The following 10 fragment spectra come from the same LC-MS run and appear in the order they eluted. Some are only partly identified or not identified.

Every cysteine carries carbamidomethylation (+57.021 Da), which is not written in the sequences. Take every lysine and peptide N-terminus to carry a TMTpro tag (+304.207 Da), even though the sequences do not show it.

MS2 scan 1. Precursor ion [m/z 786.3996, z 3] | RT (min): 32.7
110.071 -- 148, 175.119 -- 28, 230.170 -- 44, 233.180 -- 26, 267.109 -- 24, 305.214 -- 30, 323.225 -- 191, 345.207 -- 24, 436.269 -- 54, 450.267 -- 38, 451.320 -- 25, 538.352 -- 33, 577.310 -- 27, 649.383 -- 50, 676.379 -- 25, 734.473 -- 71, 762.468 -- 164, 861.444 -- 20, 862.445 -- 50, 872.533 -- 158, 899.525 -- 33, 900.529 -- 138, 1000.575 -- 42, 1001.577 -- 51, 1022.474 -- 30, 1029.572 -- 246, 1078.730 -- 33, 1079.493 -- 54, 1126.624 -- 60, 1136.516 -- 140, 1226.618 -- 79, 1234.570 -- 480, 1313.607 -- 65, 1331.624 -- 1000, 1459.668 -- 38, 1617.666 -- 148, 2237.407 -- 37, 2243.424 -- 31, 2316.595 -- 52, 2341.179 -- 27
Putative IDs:
1) LSSGLHEPPGGCGEVNSLSR (0.90)
Peak assignments: y1 (175.119), y8 (861.444), b4 (649.383), b5 (762.468), b6 (899.525), b6^2 (450.267), a5 (734.473), immonium H (110.071), cleaved tag (305.214)

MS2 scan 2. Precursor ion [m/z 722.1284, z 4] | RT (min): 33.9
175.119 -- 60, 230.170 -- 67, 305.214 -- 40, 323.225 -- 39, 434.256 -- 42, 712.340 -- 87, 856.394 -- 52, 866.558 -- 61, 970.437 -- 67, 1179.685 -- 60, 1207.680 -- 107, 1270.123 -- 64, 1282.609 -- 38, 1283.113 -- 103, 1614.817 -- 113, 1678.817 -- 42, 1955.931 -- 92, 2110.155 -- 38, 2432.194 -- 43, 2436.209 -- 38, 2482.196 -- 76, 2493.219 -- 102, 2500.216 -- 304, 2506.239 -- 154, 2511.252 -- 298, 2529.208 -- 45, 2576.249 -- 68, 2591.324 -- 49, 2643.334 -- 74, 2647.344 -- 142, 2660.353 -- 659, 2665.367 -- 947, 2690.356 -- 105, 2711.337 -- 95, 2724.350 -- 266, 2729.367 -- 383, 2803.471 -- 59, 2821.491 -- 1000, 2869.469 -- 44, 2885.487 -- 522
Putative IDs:
1) EKPEDM[+15.9949]KENGSPYNYR (0.90)
Peak assignments: y1 (175.119), y5 (712.340), y7 (856.394), y8 (970.437), y11 (1678.817), b1 (434.256), b2 (866.558), b5 (1207.680), y11-CH4SO (1614.817), y14-CH4SO (1955.931), b11-CH4SO (2110.155), a5 (1179.685), parent (2885.487), cleaved tag (305.214)

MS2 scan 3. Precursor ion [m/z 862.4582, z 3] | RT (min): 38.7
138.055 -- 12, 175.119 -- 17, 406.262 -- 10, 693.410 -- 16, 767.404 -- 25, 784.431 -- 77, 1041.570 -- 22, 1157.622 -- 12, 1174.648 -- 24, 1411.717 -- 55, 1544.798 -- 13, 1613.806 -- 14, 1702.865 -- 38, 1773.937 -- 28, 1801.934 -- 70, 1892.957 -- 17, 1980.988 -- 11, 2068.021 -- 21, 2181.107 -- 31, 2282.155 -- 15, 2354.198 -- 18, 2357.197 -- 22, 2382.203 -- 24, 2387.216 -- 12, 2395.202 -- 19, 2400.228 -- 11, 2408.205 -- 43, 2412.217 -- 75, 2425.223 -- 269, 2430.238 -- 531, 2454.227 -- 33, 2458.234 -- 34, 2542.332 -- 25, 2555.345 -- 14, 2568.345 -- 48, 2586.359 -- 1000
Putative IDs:
1) TLSSPNNRPSGEASVPPTSAVGR (0.90)
Peak assignments: y1 (175.119), y8 (784.431), y11 (1041.570), y15 (1411.717), y19 (1892.957), b1 (406.262), b4 (693.410), b8 (1174.648), b12 (1544.798), b14 (1702.865), b15 (1801.934), y8-NH3 (767.404), b8-NH3 (1157.622), a15 (1773.937)

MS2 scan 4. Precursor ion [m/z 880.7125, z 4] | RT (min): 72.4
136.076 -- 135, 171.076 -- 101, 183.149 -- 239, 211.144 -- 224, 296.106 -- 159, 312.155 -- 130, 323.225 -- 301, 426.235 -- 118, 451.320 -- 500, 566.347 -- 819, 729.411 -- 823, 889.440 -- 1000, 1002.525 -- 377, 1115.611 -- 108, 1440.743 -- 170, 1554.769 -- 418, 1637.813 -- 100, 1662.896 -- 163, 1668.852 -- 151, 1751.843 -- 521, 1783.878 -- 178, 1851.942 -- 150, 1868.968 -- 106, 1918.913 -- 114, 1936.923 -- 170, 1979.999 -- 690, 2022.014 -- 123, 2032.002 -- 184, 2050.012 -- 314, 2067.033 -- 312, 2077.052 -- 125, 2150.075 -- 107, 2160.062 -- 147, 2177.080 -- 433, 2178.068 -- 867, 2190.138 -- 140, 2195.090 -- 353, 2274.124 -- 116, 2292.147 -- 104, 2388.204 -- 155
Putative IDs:
1) QSPVDIDTGTAQHDPSLQPLLICYDK (0.90)
Peak assignments: y1 (451.320), y2 (566.347), y3 (729.411), y4 (889.440), y5 (1002.525), y6 (1115.611), b17 (2067.033), b18 (2195.090), b19 (2292.147), b13-NH3 (1637.813), b14-H2O (1751.843), b16-NH3 (1936.923), b17-NH3 (2050.012), b18-H2O (2177.080), b18-NH3 (2178.068), b19-H2O (2274.124), b20-NH3 (2388.204), int(PL-CO) (183.149), int(PL) (211.144), int(PVD) (312.155), int(PSLQ) (426.235), immonium Y (136.076)

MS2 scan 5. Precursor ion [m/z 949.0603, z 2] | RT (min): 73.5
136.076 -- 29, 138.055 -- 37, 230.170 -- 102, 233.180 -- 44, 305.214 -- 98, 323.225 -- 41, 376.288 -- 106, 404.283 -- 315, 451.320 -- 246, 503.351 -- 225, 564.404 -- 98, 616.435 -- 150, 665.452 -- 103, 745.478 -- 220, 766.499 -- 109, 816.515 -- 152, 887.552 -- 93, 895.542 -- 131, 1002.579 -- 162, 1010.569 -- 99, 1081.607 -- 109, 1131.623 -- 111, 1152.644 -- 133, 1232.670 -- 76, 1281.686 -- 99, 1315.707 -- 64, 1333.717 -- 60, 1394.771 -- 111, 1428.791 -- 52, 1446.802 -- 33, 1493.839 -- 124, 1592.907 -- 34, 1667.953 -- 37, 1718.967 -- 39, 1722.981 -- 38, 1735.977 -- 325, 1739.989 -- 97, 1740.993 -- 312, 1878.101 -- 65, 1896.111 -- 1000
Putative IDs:
1) VVLEAADETTLK (0.99)
Peak assignments: y1 (451.320), y2 (564.404), y3 (665.452), y4 (766.499), y5 (895.542), y6 (1010.569), y7 (1081.607), y8 (1152.644), y9 (1281.686), y10 (1394.771), y11 (1493.839), b1 (404.283), b2 (503.351), b3 (616.435), b4 (745.478), b5 (816.515), b6 (887.552), b7 (1002.579), b8 (1131.623), b9 (1232.670), b10 (1333.717), b11 (1446.802), b10-H2O (1315.707), b11-H2O (1428.791), a1 (376.288), cleaved tag (305.214)

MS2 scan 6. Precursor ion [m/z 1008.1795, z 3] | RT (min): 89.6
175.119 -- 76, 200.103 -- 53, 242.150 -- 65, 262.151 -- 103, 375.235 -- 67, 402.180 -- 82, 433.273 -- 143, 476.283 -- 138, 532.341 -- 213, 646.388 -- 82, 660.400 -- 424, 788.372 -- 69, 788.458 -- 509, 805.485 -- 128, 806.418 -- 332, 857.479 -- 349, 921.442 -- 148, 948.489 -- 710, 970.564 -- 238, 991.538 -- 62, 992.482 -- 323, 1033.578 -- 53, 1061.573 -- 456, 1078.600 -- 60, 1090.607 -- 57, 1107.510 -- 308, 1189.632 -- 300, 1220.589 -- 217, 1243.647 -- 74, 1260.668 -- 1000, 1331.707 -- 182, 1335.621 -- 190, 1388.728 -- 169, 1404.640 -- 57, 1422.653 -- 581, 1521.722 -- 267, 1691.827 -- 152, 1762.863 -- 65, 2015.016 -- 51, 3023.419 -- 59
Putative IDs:
1) QVQQCLQAAGLVSDLDADCGLTLSR (0.99)
Peak assignments: y1 (175.119), y2 (262.151), y3 (375.235), y4 (476.283), y6 (646.388), y7 (806.418), y8 (921.442), y9 (992.482), y10 (1107.510), y11 (1220.589), y12 (1335.621), y13 (1422.653), y14 (1521.722), y16 (1691.827), y17 (1762.863), b1 (433.273), b2 (532.341), b3 (660.400), b4 (788.458), b5 (948.489), b6 (1061.573), b7 (1189.632), b8 (1260.668), b9 (1331.707), b10 (1388.728), y13-H2O (1404.640), b8-NH3 (1243.647), a6 (1033.578), int(QA) (200.103), int(LQ) (242.150), int(QCL) (402.180)

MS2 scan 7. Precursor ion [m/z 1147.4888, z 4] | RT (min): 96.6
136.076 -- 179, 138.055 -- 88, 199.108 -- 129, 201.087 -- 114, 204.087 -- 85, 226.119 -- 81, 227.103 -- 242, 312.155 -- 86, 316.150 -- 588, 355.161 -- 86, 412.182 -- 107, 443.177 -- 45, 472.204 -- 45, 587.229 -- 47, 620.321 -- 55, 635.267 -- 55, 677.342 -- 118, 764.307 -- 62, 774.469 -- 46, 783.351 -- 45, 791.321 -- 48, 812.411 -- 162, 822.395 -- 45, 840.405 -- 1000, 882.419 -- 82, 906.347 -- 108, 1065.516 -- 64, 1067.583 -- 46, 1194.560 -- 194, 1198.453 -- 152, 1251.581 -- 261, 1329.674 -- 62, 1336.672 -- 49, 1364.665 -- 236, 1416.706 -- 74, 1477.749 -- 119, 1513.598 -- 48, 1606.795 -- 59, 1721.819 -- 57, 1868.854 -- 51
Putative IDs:
1) GEEGYPQEGILEDM[+15.9949]PVDPSSEAYEMPSEEGYQDYEPEA (0.80)
2) GEEGYPQEGILEDMPVDPSSEAYEM[+15.9949]PSEEGYQDYEPEA (0.05)
The site of the modification is ambiguous.
Peak assignments, taking the likeliest candidate: y3 (316.150), y13 (1513.598), b3 (620.321), b4 (677.342), b5 (840.405), b7 (1065.516), b8 (1194.560), b9 (1251.581), b10 (1364.665), b11 (1477.749), b12 (1606.795), b13 (1721.819), b14 (1868.854), y2-H2O (201.087), b5-H2O (822.395), a5 (812.411), a10 (1336.672), int(EP-CO) (199.108), int(PQ) (226.119), int(EP) (227.103), int(PVD) (312.155), int(PQE) (355.161), int(PQEG) (412.182), int(PSEE) (443.177), int(PSSEA) (472.204), int(PSSEAY) (635.267), immonium Y (136.076)

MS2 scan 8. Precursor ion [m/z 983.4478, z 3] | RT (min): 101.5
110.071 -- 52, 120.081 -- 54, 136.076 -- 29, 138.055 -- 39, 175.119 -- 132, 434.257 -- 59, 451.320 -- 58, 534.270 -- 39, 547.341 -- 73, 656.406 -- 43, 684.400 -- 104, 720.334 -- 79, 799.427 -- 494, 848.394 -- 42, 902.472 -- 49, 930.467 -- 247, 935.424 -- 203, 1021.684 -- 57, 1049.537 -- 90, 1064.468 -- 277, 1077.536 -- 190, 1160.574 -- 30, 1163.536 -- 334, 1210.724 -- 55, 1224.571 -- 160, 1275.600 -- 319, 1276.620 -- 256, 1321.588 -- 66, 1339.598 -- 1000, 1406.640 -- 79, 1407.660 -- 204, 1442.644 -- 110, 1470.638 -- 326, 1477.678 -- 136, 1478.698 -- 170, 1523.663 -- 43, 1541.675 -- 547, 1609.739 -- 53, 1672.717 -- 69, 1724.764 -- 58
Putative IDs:
1) ELHDMFM[+15.9949]DMAMLVESQGEMIDR (0.98)
Peak assignments: y1 (175.119), y4 (534.270), y6 (720.334), y7 (848.394), y8 (935.424), y9 (1064.468), y10 (1163.536), y11 (1276.620), y12 (1407.660), y13 (1478.698), y14 (1609.739), y15 (1724.764), b1 (434.257), b2 (547.341), b3 (684.400), b4 (799.427), b5 (930.467), b6 (1077.536), b7 (1224.571), b8 (1339.598), b9 (1470.638), b10 (1541.675), b11 (1672.717), b7-CH4SO (1160.574), b8-CH4SO (1275.600), b8-H2O (1321.588), b9-CH4SO (1406.640), b10-CH4SO (1477.678), b10-H2O (1523.663), a3 (656.406), a5 (902.472), a6 (1049.537), a9 (1442.644), immonium H (110.071), immonium F (120.081)

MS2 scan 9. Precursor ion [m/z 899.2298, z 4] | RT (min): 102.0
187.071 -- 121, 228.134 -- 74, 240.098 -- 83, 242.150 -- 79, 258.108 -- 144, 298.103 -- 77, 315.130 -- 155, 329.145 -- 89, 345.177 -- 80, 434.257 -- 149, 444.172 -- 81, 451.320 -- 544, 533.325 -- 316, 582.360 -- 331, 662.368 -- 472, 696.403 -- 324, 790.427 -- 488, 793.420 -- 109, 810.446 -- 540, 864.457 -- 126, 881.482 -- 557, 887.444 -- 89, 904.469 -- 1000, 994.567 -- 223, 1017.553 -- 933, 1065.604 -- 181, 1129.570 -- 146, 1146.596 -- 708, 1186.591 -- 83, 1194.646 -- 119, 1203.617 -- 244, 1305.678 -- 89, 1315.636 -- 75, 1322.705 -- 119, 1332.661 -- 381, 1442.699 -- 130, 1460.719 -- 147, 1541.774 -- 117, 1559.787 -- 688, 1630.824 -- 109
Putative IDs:
1) EVEQNLEGEQVAALSSGLIQEALANNMK (0.99)
Peak assignments: y1 (451.320), y2 (582.360), y3 (696.403), y4 (810.446), y5 (881.482), y6 (994.567), y7 (1065.604), y8 (1194.646), y9 (1322.705), b1 (434.257), b2 (533.325), b3 (662.368), b4 (790.427), b5 (904.469), b6 (1017.553), b7 (1146.596), b8 (1203.617), b9 (1332.661), b10 (1460.719), b11 (1559.787), b12 (1630.824), y4-NH3 (793.420), y5-NH3 (864.457), y9-NH3 (1305.678), b5-NH3 (887.444), b7-NH3 (1129.570), b8-NH3 (1186.591), b9-NH3 (1315.636), b10-H2O (1442.699), b11-H2O (1541.774), int(EG) (187.071), int(NL) (228.134), int(EQ-H2O) (240.098), int(IQ) (242.150), int(EQ) (258.108), int(GEQ) (315.130), int(QEA) (329.145), int(LSSG) (345.177), int(EGEQ) (444.172)

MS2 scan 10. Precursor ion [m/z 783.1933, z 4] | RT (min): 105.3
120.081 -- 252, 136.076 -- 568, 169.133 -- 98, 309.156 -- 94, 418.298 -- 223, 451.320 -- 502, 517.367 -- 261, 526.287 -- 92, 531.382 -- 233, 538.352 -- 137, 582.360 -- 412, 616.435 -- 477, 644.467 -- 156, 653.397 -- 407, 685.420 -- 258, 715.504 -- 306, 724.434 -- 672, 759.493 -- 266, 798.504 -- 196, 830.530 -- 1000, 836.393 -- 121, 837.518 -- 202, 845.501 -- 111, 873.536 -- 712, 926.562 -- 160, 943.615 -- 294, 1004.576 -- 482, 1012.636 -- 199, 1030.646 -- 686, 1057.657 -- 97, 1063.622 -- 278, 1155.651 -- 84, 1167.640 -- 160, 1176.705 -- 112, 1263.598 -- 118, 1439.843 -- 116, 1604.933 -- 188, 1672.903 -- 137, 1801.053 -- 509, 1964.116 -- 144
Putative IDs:
1) LVVVDISPAGTTPGSYLGNFIAAMK (0.99)
Peak assignments: y1 (451.320), y2 (582.360), y3 (653.397), y4 (724.434), y5 (837.518), y8 (1155.651), y13 (1672.903), b1 (418.298), b2 (517.367), b3 (616.435), b4 (715.504), b5 (830.530), b6 (943.615), b7 (1030.646), b7-H2O (1012.636), b12-H2O (1439.843), immonium F (120.081), immonium Y (136.076)

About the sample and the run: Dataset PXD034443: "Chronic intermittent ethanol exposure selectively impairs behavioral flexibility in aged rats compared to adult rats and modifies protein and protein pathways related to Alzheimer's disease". Organism of origin: Rattus norvegicus. Sample conditions: material: hippocampus; time: young adult (8 weeks old at start); tmt mix: ethanol gavage and water gavage rats; fraction: 23. Proteolytic enzyme: trypsin. Acquisition instrument: Q Exactive HF.